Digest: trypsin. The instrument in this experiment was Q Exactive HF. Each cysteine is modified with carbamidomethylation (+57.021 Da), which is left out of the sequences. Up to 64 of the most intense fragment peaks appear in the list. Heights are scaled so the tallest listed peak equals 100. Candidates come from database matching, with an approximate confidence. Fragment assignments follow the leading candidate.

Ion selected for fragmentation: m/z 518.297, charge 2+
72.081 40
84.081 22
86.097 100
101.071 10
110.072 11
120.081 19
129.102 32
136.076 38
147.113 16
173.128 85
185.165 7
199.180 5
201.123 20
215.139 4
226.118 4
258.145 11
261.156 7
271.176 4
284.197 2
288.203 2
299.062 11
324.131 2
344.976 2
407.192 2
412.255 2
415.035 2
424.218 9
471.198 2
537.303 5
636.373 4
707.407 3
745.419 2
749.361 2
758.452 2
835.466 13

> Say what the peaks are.
* 147.113 = y1 +K
* 261.156 = y2 +N
* 424.218 = y3 +Y
* 636.373 = y5 +LV
* 707.407 = y6 +A
* 835.466 = y8 +GA
* 201.123 = b2 +SL
* 258.145 = b3 +G
* 129.102 = y1-H2O
* 407.192 = y3-NH3
* 173.128 = a2
* 284.197 = int. ALV
* 72.081 = imm V
* 84.081 = imm K-NH3
* 86.097 = imm L/I
* 136.076 = imm Y

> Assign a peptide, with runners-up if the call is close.
SLGAALVYNK (prob. 98%)

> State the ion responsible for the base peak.
Ion imm L/I is the peak at m/z 86.097: the immonium ion of leucine or isoleucine.

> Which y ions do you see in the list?
y1, y2, y3, y5, y6 and y8.